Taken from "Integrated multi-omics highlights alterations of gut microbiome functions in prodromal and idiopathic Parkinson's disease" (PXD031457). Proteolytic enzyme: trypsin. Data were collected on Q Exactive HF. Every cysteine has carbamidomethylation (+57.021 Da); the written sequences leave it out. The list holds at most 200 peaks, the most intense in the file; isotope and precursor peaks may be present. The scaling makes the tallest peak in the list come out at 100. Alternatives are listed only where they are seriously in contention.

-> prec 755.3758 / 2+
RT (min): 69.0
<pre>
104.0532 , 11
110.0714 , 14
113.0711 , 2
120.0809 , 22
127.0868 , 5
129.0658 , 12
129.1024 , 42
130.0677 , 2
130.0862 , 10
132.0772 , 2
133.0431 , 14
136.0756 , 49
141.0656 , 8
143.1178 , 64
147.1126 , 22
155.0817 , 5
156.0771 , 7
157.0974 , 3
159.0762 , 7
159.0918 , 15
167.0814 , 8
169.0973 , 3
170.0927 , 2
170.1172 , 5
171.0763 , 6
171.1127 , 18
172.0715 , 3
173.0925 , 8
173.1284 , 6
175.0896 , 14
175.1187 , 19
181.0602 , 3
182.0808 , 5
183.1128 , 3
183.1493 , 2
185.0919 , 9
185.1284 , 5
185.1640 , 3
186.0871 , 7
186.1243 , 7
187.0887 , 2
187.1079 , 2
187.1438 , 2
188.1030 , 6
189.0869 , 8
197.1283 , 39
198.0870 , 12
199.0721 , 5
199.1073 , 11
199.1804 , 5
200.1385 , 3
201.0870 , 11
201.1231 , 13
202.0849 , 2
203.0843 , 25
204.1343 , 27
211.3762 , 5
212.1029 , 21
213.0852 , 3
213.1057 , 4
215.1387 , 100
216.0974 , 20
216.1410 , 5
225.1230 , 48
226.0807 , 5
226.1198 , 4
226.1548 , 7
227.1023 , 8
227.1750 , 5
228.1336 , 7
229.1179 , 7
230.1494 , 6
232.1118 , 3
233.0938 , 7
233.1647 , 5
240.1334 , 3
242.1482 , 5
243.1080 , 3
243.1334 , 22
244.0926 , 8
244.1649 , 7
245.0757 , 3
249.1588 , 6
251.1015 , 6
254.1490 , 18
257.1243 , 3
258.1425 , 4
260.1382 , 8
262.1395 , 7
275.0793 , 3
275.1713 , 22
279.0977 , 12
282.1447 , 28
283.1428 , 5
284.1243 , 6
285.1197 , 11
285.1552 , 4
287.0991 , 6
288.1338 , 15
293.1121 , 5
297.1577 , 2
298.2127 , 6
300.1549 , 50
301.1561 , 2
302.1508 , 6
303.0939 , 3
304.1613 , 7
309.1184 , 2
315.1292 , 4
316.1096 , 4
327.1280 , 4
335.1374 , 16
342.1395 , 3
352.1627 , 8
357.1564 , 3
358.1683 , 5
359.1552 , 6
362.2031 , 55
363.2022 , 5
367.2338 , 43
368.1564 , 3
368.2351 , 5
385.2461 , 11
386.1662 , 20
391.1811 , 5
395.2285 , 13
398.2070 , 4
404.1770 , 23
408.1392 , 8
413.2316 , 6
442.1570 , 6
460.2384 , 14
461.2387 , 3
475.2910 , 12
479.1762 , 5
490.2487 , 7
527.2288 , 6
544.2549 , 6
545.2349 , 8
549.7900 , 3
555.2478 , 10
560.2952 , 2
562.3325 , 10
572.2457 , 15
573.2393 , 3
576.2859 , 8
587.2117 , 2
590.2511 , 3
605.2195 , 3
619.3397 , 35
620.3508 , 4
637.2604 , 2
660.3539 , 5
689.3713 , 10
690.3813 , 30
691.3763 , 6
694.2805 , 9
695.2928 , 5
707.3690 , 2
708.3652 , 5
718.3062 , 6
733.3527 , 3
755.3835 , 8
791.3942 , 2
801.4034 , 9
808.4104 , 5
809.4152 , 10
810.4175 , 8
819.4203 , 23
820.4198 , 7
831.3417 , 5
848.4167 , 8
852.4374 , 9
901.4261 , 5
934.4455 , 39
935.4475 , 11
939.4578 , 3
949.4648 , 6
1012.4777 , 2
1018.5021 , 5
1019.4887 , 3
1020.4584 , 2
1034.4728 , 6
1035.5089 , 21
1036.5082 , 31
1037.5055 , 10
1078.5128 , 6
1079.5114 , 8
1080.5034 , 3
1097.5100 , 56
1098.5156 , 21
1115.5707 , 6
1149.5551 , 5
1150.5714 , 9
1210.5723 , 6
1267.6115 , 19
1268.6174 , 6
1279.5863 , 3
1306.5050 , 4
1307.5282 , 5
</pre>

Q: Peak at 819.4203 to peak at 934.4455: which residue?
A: Delta = 115.0252; match: aspartate (D) (residue mass 115.0269).

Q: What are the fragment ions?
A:
y1 +K	147.11
y2 +G	204.13
y3 +A	275.17
y4 +S	362.20
y5 +I	475.29
y7 +GS	619.34
y8 +A	690.38
y9 +E	819.42
y10 +D	934.45
y11 +Y	1097.51
y13 +GI	1267.61
b2 +EI	243.13
b3 +G	300.15
y1-H2O	129.10
y1-NH3	130.09
y2-H2O	186.12
y2-NH3	187.11
y3-NH3	258.14
y9-H2O	801.40
b2-H2O	225.12
b3-H2O	282.14
b4-H2O	395.23
a2	215.14
internal AG	129.07
internal SA-H2O	141.07
internal IG-CO	143.12
internal SA	159.08
internal IG	171.11
internal EA-CO	173.09
internal SI-CO	173.13
internal SI-H2O	183.11
internal AGS-H2O	198.09
internal EA	201.09
internal SI	201.12
internal AGS	216.10
internal DE	245.08
internal YD-CO	251.10
internal YD	279.10
internal YDE	408.14
internal YDEA	479.18
imm Y	136.08
internal AG 13C	130.07
a2 13C	216.14
b3 13C	301.16
y9 13C	820.42
y10 13C	935.45
y11 13C	1098.52
y13 13C	1268.62

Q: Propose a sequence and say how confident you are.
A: EIGIYDEAGSISAGK (firm)

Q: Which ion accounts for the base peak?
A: The peak at m/z 215.1387 belongs to a2, i.e. the first 2 residues (EI), charge 1+, minus CO.

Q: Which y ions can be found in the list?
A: y1, y2, y3, y4, y5, y7, y8, y9, y10, y11 and y13.